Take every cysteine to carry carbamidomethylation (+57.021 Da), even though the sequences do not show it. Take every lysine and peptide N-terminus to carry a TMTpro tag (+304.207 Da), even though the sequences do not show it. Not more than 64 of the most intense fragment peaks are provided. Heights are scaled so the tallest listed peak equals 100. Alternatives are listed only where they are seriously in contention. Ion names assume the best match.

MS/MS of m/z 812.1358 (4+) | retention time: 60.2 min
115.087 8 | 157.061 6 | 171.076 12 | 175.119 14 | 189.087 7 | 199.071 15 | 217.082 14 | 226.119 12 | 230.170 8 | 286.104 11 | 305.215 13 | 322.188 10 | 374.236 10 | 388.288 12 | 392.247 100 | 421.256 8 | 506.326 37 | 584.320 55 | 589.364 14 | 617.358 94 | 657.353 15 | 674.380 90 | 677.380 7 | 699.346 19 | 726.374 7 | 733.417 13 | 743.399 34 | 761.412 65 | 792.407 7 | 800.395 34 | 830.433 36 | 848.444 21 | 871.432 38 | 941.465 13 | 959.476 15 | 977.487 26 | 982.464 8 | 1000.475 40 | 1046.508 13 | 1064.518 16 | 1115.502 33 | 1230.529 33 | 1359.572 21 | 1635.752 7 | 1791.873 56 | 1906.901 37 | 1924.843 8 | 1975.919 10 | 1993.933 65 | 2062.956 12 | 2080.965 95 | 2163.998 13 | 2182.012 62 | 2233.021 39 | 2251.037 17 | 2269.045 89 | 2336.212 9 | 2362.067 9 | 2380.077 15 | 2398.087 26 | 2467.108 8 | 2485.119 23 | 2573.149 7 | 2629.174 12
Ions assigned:
m/z 175.12: y1+ +R
m/z 322.19: y2+ +F
m/z 421.26: y3+ +V
m/z 584.32: y4+ +Y
m/z 699.35: y5+ +D
m/z 800.40: y6+ +T
m/z 871.43: y7+ +A
m/z 1000.48: y8+ +E
m/z 1115.50: y9+ +D
m/z 1230.53: y10+ +D
m/z 1359.57: y11+ +E
m/z 1791.87: y12+ +K
m/z 1906.90: y13+ +D
m/z 1993.93: y14+ +S
m/z 2080.97: y15+ +S
m/z 2182.01: y16+ +T
m/z 2269.05: y17+ +S
m/z 2398.09: y18+ +E
m/z 2485.12: y19+ +S
m/z 2629.17: y21+ +GS
m/z 392.25: b1+ +S
m/z 617.36: b3+ +PQ
m/z 674.38: b4+ +G
m/z 761.41: b5+ +S
m/z 848.44: b6+ +S
m/z 977.49: b7+ +E
m/z 1064.52: b8+ +S
m/z 982.46: y8-H2O+
m/z 1975.92: y14-H2O+
m/z 2062.96: y15-H2O+
m/z 2164.00: y16-H2O+
m/z 2251.04: y17-H2O+
m/z 2380.08: y18-H2O+
m/z 2467.11: y19-H2O+
m/z 657.35: b4-NH3+
m/z 743.40: b5-H2O+
m/z 830.43: b6-H2O+
m/z 959.48: b7-H2O+
m/z 1046.51: b8-H2O+
m/z 589.36: a3+
m/z 733.42: a5+
m/z 171.08: int(ST-H2O)
m/z 189.09: int(ST)
m/z 199.07: int(SE-H2O)
m/z 217.08: int(SE)
m/z 226.12: int(PQ)
m/z 677.38: int(DKE)
m/z 792.41: int(DKED)
m/z 305.22: whole tag
ID: SPQGSSESTSSDKEDDEATDYVFR
How sure: 99%
PTMs: only the fixed ones | Calculated monoisotopic mass: 3244.5141 Da | Precursor mass error: +0.0 ppm | Share of listed intensity explained: 89% | Backbone bonds with an ion: 22 of 23 | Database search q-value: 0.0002 | Order not fixed by the main ion series: P2-Q3

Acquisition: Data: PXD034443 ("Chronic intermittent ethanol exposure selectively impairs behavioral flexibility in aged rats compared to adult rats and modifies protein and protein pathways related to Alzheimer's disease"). Organism: Rattus norvegicus. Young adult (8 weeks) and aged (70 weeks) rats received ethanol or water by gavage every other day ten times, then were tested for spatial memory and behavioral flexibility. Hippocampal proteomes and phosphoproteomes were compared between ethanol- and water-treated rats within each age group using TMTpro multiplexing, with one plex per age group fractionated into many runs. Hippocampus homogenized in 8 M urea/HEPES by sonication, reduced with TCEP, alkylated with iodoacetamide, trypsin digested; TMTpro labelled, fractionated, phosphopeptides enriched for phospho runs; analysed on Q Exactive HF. Conditions of this sample: material: hippocampus; time: young adult (8 weeks old at start); tmt mix: ethanol gavage and water gavage rats; fraction: 9. The digestion used trypsin. The instrument was Q Exactive HF.